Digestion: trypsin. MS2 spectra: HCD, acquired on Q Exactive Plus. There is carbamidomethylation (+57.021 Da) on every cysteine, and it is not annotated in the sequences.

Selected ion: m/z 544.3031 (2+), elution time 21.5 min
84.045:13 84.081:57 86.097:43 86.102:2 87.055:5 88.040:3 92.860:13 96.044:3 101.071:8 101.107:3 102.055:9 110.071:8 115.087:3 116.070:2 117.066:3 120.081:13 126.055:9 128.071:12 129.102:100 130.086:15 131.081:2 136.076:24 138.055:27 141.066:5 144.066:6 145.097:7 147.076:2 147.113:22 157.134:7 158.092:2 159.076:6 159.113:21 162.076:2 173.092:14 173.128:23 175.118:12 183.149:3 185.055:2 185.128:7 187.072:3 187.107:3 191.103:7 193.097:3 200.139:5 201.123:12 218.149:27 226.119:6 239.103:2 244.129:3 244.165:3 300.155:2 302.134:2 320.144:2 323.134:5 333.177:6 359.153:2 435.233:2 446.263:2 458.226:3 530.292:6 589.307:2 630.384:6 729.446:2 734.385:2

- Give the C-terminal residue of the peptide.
  The residue is lysine (K).

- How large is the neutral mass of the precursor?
  1086.592 Da, i.e. (m/z − 1.00728) × 2.

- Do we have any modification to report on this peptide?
  None.

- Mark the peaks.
  147.113 [y1], 218.149 [y2], 333.177 [y3], 446.263 [y4], 630.384 [y6], 729.446 [y7], 359.153 [b3], 458.226 [b4], 129.102 [y1-H2O], 130.086 [y1-NH3], 200.139 [y2-H2O], 201.123 [y2-NH3], 88.040 [a1], 300.155 [int(ALD)], 84.081 [imm. K-NH3], 86.097 [imm. L/I], 101.107 [imm. K]

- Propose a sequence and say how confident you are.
  DDKVLALDAK
Estimated probability: 0.98
Could also be: none

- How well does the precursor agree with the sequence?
  Taking 544.3033 as the calculated m/z, the error equals -0.4 ppm.